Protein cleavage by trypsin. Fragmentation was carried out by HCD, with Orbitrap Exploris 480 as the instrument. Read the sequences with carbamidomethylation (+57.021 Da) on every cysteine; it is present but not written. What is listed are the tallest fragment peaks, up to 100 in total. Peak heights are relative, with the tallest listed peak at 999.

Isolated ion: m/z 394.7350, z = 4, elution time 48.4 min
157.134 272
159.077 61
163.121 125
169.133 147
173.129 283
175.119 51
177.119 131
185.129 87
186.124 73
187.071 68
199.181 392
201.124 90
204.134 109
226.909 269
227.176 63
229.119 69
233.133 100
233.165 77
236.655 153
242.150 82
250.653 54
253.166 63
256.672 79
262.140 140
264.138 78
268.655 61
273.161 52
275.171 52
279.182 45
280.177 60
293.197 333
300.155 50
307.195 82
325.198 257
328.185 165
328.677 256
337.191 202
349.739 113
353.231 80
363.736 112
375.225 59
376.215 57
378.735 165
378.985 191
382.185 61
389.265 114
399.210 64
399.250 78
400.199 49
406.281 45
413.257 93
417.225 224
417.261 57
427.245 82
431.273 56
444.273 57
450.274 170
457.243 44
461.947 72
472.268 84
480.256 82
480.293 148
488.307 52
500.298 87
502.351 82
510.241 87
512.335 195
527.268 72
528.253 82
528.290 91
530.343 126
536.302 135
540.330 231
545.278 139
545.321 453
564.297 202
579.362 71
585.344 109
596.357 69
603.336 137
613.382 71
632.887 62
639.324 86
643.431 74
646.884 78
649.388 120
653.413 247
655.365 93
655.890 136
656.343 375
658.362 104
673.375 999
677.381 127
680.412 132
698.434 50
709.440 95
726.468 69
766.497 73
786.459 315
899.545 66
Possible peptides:
1. M(ox)IRFILIQNRAGK, 99%
Modifications: oxidation on M1
Elemental formula: C70H122N22O17S
Explained intensity: 36%
Bonds covered: 9 of 12
Measured neutral mass: 1574.911 Da
Residues whose order the peaks leave open: M1-R3, G12-K13
Peak assignments: y2 (204.134) | y3 (275.171) | y4 (431.273) | y5 2+ (273.161) | y6 (673.375) | y6 2+ (337.191) | y7 (786.459) | y8 (899.545) | y8 2+ (450.274) | b3 (417.225) | b4 (564.297) | b5 (677.381) | y2-H2O (186.124) | y5-NH3 (528.290) | y6-NH3 (656.343) | y6-NH3 2+ (328.677) | b3-CH4SO (353.231) | b3-NH3 (400.199) | b4-CH4SO (500.298) | b5-CH4SO (613.382) | b6-CH4SO (726.468) | a2 (233.133) | a4 (536.302) | a5 (649.388) | prec-CH4SO 4+ (378.735) | int. QNR (399.210) | int. IRF (417.261) | int. IRFI (530.343) | prec-CH4SO 4+ isotope (378.985)